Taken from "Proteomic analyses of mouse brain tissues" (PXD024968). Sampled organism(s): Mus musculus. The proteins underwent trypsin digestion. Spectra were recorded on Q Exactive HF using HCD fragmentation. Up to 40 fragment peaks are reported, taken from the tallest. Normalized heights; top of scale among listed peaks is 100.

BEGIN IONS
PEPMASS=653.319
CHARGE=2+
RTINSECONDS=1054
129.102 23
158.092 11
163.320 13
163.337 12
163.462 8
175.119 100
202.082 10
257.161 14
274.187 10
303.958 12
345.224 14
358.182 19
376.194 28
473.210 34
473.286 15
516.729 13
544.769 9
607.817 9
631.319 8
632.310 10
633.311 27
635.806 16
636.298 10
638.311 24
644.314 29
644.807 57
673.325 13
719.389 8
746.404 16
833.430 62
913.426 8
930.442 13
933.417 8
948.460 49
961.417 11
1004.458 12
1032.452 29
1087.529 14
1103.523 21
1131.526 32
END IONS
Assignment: SNRDSLC(cam)QAVR (almost certain, 99%)
Calculated mass: 1304.6255 Da
Share of listed intensity explained: 76%
Bond coverage: 9 of 10
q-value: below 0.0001
Species: Mus musculus
Precursor neutral mass: 1304.623 Da
Peak identities: y1-NH3 at 158.092, y1 at 175.119, b2 at 202.082, y2-NH3 at 257.161, y2 at 274.187, y3 at 345.224, b3 at 358.182, b4 at 473.210, y4 at 473.286, b9 2+ at 516.729, y5 at 633.311, p-H2O 2+ at 644.314, p-NH3 2+ at 644.807, b6 at 673.325, y6 at 746.404, y7 at 833.430, y8-H2O at 930.442, a8 at 933.417, y8 at 948.460, b8 at 961.417, a9 at 1004.458, b9 at 1032.452, y9-NH3 at 1087.529, a10 at 1103.523, b10 at 1131.526